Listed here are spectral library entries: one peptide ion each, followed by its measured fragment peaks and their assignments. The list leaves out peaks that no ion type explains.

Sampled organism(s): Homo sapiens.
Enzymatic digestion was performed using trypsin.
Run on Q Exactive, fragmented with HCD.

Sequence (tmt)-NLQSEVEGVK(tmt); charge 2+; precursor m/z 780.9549
230.170 100 intact tag
316.218 16 a1
344.213 79 b1
376.275 77 y1
429.301 17 a2
457.297 33 b2
475.344 8 y2
532.365 55 y3
557.363 7 a3
585.355 43 b3
661.409 33 y4
672.388 10 b4
760.477 23 y5
771.951 9 precursor-H2O++
772.442 31 precursor-NH3++
801.430 60 b5
872.503 6 a6
889.522 6 y6
900.500 19 b6
976.551 24 y7
1029.545 21 b7
1086.569 25 b8
1104.609 19 y8
1185.630 6 b9
1217.683 9 y9
Match confidence: 99%

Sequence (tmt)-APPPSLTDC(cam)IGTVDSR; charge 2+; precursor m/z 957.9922
157.097 2 int PS-CO
167.118 3 int PP-CO
175.119 15 y1
185.093 3 int PS
195.113 10 int PP
230.170 86 intact tag
244.140 3 y2-H2O
245.124 3 y2-NH3
262.151 100 y2
273.212 56 a1
282.144 3 int PPS
301.207 76 b1
377.178 3 y3
379.199 3 int PPPS
398.260 11 b2
577.294 3 y5
611.303 6 int PPSLTD
634.318 12 y6
701.836 4 y13-H2O++
710.841 11 y13++
747.401 4 y7
750.358 4 y14-H2O++
759.367 57 y14++
807.892 24 y15++
907.430 49 y8
1008.555 4 b8
1022.460 5 y9
1123.504 22 y10
1236.587 10 y11
1323.622 10 y12
1402.675 4 y13-H2O
1420.671 38 y13
1517.726 22 y14
1596.778 6 y15-H2O
1614.773 39 y15
Match confidence: 99%